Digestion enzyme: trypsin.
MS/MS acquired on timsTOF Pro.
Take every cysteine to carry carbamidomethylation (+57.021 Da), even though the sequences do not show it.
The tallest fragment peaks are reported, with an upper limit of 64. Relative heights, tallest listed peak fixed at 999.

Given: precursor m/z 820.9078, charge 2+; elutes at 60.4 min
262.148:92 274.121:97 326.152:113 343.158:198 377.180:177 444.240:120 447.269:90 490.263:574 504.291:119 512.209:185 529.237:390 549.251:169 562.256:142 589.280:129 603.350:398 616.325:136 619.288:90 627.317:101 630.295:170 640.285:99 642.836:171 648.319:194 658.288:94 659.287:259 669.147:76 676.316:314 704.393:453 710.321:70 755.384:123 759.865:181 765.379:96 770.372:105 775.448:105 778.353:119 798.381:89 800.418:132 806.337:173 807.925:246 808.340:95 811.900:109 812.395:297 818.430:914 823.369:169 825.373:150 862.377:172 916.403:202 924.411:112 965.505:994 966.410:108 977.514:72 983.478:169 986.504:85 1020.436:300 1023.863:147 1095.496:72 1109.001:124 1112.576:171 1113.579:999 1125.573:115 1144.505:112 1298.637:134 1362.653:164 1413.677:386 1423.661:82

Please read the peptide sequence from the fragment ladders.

A precursor at m/z 820.9078 with charge 2+ means a neutral mass of 1639.801 Da.

Take water plus a proton (19.018) as the start and read the y series from the C-terminus:
y2 262.148: +243.130 = possibly D + K, or R + S
y3 377.180: +115.032 = D
y4 490.263: +113.083 = L/I
y5 603.350: +113.087 = L/I
y6 704.393: +101.043 = T
y7 818.430: +114.037 = N
y8 965.505: +147.075 = F
y9 1112.576: +147.071 = F
y10 1298.637: +186.061 = W
y11 1413.677: +115.040 = D
Step from the final y ion to the whole peptide (MH+): 227.13 = possibly A + R, or L/I + N, or Q + V

Reading the b ions from the N-terminus, with a proton (1.007) as the start:
b 343.158: +342.151 = residues not identified by this step
b 529.237: +186.079 = W
b 676.316: +147.079 = F
b 823.369: +147.053 = F

Together the steps give [gap 227.13]DWFFNTLLD[gap 243.130], with each open stretch written as its mass. Each L may be isoleucine.

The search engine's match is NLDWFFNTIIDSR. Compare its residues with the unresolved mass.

- NL: calculated 227.127, observed 227.13
- SR: calculated 243.133, observed 243.130
The peptide's calculated mass is 1639.799 Da.

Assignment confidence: near certain, 99%
Matched peaks: 262.148 -> y2 | 377.180 -> y3 | 490.263 -> y4 | 603.350 -> y5 | 704.393 -> y6 | 818.430 -> y7 | 965.505 -> y8 | 1112.576 -> y9 | 1298.637 -> y10 | 1413.677 -> y11 | 343.158 -> b3 | 529.237 -> b4 | 676.316 -> b5 | 823.369 -> b6 | 800.418 -> y7-18 | 755.384 -> y12-17^2 | 512.209 -> b4-17 | 658.288 -> b5-18 | 659.287 -> b5-17 | 806.337 -> b6-17 | 1362.653 -> b11-17 | 811.900 -> prec-18^2 | 812.395 -> prec-17^2